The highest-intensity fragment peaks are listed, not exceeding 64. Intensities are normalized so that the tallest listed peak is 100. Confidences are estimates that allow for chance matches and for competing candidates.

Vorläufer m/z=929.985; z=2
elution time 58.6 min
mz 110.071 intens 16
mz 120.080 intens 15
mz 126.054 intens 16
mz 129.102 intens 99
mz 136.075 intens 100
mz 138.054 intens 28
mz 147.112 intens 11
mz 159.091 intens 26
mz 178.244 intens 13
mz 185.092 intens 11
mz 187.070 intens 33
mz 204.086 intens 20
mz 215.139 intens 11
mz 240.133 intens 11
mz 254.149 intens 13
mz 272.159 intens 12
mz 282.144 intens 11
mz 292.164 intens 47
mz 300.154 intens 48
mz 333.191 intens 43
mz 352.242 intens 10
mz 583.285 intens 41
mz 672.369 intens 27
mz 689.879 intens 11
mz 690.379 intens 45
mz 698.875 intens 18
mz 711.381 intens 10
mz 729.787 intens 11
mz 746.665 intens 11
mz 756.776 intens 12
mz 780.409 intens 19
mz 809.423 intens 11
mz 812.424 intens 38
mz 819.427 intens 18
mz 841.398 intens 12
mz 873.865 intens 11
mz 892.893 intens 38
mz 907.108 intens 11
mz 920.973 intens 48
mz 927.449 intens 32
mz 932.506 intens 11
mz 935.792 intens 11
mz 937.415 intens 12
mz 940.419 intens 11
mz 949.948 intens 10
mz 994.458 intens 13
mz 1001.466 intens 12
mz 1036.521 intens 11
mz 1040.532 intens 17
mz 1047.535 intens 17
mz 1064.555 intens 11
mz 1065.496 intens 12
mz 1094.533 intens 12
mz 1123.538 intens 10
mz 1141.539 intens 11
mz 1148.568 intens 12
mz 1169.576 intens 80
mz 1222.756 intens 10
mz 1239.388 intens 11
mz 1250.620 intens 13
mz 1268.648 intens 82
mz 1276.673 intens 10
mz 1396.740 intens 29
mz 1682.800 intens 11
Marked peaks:
ion	m/z
y1	147.112
y2	333.191
y4	583.285
y5	711.381
y6	812.424
y7	927.449
y8	1040.532
y9	1169.576
y10	1268.648
y11	1396.740
y11^2	698.875
y12^2	780.409
b2	187.070
b3	300.154
b6	690.379
b7	819.427
b8	932.506
b9	1047.535
b10	1148.568
b11	1276.673
y1-18	129.102
b3-18	282.144
b6-18	672.369
a3	272.159
precursor-18^2	920.973
internal YK	292.164
imm. Y	136.075
imm. W	159.091
Proposed peptide: EGIYKVEIDTKSYWK (75%); or EGLYKVELDTKSYWK (20%)
I/L variants: identical fragment masses.

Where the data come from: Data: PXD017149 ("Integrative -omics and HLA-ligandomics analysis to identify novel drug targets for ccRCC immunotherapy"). The sample was sourced from Homo sapiens. HLA ligandomics of clear cell renal cell carcinoma tumors, paired non-tumor kidney tissue and benign tissues was used to find tumor-exclusive HLA-presented peptides. These were intersected with ccRCC-enriched pathway genes from transcriptomics to propose immunotherapy targets. The sample: material: tumor tissue; clinical group: clear cell renal cell carcinoma; extract: HLA class II peptides (Tü39 and L243 immunoprecipitation). Protease treatment was omitted before the peptides were measured. The fragmentation method was HCD, and the measurements were made on LTQ Orbitrap.